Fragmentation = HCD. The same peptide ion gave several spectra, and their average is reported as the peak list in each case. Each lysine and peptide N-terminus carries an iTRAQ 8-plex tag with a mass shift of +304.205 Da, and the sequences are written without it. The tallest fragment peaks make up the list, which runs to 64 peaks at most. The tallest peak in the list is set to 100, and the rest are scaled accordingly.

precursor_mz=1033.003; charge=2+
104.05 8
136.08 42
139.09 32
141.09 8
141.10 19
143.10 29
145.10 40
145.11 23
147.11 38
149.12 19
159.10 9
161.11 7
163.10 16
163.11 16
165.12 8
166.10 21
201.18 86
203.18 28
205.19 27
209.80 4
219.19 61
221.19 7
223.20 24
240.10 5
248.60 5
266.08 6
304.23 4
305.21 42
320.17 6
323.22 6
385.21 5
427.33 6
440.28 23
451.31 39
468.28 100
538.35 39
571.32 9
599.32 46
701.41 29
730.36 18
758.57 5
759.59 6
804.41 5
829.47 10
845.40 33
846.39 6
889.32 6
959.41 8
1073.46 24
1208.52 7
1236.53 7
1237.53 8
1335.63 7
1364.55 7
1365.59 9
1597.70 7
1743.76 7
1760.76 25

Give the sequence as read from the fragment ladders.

Neutral precursor mass: 2063.991 Da, from m/z 1033.003 at charge 2+.

Reading the y ions from the C-terminus, with water plus a proton (19.018) as the start:
y1 451.31: +432.29 = K(+304.21)
y2 538.35: +87.04 = S
y3 701.41: +163.06 = Y
y4 829.47: +128.06 = Q
y(n) 1335.63: +506.16 = an open gap
y(n) 1597.70: +262.07 = a gap that fits D + M(+15.99), or M + M (order open)
Delta mass, final y ion to intact peptide (MH+): 467.30 = Y with the terminal +304.21

b ladder from the N-terminus, baseline proton = 1.007:
b1 468.28: +467.27 = Y with the terminal +304.21
b2 599.32: +131.04 = M
b3 730.36: +131.04 = M
b4 845.40: +115.04 = D
b(n) 1236.53: +391.13 = an open gap

Result: YMMD<gap 391.13>QYSK, incomplete where a mass is shown.

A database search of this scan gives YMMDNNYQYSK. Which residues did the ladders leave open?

NNY accounts for the 391.13 gap (calc. 391.149).
Whole peptide: calculated 2063.991 Da, measured 2063.991.

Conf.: 99%
Labelled peaks: 104.05 (imm M); 136.08 (imm Y); 305.21 (intact tag); 440.28 (a1); 451.31 (y1); 468.28 (b1); 538.35 (y2); 571.32 (a2); 599.32 (b2); 701.41 (y3); 730.36 (b3); 829.47 (y4); 845.40 (b4); 846.39 (b4 M+1); 959.41 (b5); 1073.46 (b6); 1208.52 (a7); 1236.53 (b7); 1237.53 (b7 M+1); 1335.63 (y8); 1364.55 (b8); 1597.70 (y10)